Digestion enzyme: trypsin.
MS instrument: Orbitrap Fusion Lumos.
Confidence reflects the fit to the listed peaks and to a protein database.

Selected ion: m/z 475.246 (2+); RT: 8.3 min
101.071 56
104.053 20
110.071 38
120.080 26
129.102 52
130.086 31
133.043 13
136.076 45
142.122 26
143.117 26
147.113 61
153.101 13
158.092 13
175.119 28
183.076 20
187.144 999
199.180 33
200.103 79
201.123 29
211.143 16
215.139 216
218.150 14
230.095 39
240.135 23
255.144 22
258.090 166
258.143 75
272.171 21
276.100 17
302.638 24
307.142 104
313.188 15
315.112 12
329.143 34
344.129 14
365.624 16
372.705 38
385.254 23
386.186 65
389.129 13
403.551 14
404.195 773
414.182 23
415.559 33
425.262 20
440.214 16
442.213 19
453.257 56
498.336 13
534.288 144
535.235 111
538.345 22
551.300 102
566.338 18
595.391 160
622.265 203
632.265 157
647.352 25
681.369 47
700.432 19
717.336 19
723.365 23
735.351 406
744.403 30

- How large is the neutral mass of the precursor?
  The value is 948.477 Da, the product of (m/z − 1.00728) and 2.

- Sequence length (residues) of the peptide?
  The peptide has 8 residues.

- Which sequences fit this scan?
  TIISMPC[Carbamidomethyl]K
Conf.: 99%

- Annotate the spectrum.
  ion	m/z
y1	147.113
y2	307.142
y3	404.195
y4	535.235
y5	622.265
y6	735.351
b2	215.139
y1-H2O	129.102
y1-NH3	130.086
y3-H2O	386.186
y6-H2O	717.336
a2	187.144
internal IS	201.123
internal PC[Carbamidomethyl]-CO	230.095
internal PC[Carbamidomethyl]	258.090
internal MPC[Carbamidomethyl]	389.129
Imm-M	104.053
Imm-C(cam)	133.043